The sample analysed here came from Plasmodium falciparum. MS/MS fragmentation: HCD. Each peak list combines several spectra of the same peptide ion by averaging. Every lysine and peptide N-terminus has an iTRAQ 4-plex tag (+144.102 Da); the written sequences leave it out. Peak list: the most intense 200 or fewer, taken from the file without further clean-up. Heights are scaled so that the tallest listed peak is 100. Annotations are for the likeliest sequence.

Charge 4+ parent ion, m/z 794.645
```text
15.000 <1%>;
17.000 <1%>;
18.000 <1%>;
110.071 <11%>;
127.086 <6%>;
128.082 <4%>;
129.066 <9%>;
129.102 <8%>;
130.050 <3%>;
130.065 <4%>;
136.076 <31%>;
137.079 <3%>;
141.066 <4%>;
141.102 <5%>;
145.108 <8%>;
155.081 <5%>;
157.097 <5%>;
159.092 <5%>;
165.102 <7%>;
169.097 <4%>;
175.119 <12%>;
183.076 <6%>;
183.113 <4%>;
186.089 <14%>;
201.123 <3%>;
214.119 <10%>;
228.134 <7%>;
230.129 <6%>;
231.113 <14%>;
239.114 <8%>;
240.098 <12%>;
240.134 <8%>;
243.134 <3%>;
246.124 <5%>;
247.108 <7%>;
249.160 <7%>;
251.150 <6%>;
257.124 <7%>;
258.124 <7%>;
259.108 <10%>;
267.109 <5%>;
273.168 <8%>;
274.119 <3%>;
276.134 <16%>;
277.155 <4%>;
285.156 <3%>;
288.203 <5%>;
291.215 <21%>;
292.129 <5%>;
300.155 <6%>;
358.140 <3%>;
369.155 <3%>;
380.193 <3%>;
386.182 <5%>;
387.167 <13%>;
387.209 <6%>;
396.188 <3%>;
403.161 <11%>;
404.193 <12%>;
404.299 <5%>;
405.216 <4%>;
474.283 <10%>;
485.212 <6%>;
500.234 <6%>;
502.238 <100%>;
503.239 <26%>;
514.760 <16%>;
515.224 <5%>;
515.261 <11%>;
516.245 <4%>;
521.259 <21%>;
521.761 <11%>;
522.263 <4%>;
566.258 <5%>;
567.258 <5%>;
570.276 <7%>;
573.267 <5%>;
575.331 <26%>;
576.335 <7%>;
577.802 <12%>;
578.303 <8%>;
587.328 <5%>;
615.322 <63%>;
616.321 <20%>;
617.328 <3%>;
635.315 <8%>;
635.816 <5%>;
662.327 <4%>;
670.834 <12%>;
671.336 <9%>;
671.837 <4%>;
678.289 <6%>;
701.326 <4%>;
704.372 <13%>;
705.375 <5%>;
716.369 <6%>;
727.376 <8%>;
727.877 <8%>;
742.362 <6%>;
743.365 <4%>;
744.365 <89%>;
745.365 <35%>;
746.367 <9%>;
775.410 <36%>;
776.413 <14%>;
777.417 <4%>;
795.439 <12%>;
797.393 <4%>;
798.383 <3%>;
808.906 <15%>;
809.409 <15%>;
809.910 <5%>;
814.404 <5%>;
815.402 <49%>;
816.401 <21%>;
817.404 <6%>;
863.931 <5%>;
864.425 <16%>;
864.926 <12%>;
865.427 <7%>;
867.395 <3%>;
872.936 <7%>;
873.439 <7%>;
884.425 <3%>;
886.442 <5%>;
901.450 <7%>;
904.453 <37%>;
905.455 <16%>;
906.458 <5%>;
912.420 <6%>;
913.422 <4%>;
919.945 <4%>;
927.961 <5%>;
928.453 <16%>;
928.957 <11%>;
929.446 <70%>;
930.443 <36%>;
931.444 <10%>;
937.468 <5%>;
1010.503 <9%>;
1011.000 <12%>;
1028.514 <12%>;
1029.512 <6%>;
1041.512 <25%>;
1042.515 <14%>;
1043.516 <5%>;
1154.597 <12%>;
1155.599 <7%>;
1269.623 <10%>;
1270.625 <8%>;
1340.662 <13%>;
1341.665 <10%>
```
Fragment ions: 175.119 -> y1; 288.203 -> y2; 474.283 -> y3; 575.331 -> y4; 704.372 -> y5; 775.410 -> y6; 904.453 -> y7; 1041.512 -> y8; 521.259 -> y8^2+; 1154.597 -> y9; 577.802 -> y9^2+; 1269.623 -> y10; 635.315 -> y10^2+; 1340.662 -> y11; 670.834 -> y11^2+; 727.376 -> y12^2+; 808.906 -> y13^2+; 872.936 -> y14^2+; 1010.503 -> y16^2+; 273.168 -> b1; 387.209 -> b2; 502.238 -> b3; 615.322 -> b4; 744.365 -> b5; 815.402 -> b6; 929.446 -> b7; 1028.514 -> b8; 886.442 -> y7-H2O; 662.327 -> y11-NH3^2+; 863.931 -> y14-H2O^2+; 864.425 -> y14-NH3^2+; 927.961 -> y15-H2O^2+; 928.453 -> y15-NH3^2+; 485.212 -> b3-NH3; 797.393 -> b6-H2O; 798.383 -> b6-NH3; 912.420 -> b7-NH3; 587.328 -> a4; 716.369 -> a5; 901.450 -> a7; 186.089 -> internal AN; 214.119 -> internal NV; 228.134 -> internal VQ; 239.114 -> internal HE-CO; 243.134 -> internal LE; 249.160 -> internal YL-CO; 251.150 -> internal LH; 257.124 -> internal QQ; 267.109 -> internal HE; 276.134 -> internal QF; 277.155 -> internal YL; 285.156 -> internal ANV; 292.129 -> internal QY; 300.155 -> internal LAD; 380.193 -> internal LHE; 404.193 -> internal QFQ; 405.216 -> internal QYL; 567.258 -> internal FQQY; 110.071 -> H immonium; 136.076 -> Y immonium; 159.092 -> W immonium; 145.108 -> intact tag; 137.079 -> Y immonium M+1; 503.239 -> b3 M+1; 521.761 -> y8^2+ M+1; 522.263 -> y8^2+ M+2; 576.335 -> y4 M+1; 578.303 -> y9^2+ M+1; 616.321 -> b4 M+1; 617.328 -> b4 M+2; 635.816 -> y10^2+ M+1; 671.336 -> y11^2+ M+1; 671.837 -> y11^2+ M+2; 705.375 -> y5 M+1; 727.877 -> y12^2+ M+1; 745.365 -> b5 M+1; 746.367 -> b5 M+2; 776.413 -> y6 M+1; 777.417 -> y6 M+2; 809.409 -> y13^2+ M+1; 809.910 -> y13^2+ M+2; 816.401 -> b6 M+1; 817.404 -> b6 M+2; 864.926 -> y14-NH3^2+ M+1; 865.427 -> y14-NH3^2+ M+2; 873.439 -> y14^2+ M+1; 905.455 -> y7 M+1; 906.458 -> y7 M+2; 913.422 -> b7-NH3 M+1; 928.957 -> y15-NH3^2+ M+1; 930.443 -> b7 M+1; 931.444 -> b7 M+2; 1011.000 -> y16^2+ M+1; 1029.512 -> b8 M+1; 1042.515 -> y8 M+1; 1043.516 -> y8 M+2; 1155.599 -> y9 M+1; 1270.625 -> y10 M+1; 1341.665 -> y11 M+1
Likeliest peptide: QNDLEANVQFQQYLADLHEAETWIR
Est. probability: 0.99
PTMs: only the fixed ones
Molecular formula: C138[13C]3H211N38[15N]O45
Calculated monoisotopic mass: 3174.5492 Da
Matched intensity: 81%
Residues whose order the peaks leave open: F10-Q11